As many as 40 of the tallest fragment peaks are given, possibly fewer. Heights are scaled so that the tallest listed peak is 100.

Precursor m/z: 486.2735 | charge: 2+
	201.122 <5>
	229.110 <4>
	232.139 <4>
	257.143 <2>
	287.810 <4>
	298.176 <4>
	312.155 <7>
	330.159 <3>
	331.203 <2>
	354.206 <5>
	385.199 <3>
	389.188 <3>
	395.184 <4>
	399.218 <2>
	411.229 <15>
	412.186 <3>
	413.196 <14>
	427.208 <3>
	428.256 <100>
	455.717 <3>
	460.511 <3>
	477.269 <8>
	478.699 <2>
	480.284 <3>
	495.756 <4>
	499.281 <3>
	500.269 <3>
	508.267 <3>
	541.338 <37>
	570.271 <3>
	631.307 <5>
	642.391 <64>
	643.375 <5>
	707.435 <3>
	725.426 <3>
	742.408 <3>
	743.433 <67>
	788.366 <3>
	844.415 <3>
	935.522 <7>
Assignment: DLTTLPVGR
Confidence: secure, 99%
Close rivals: nothing close
Precursor mass error: -12.6 ppm
Intensity explained: 78%
Precursor neutral mass: 970.532 Da
Labelled peaks:
a2	201.12
y2	232.14
b3-H2O	312.16
b3	330.16
y3	331.20
y4-NH3	411.23
b4-H2O	413.20
y4	428.26
p-H2O^2	477.27
y5	541.34
y6	642.39
y7-H2O	725.43
y7	743.43

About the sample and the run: Proteins were subjected to digestion with trypsin.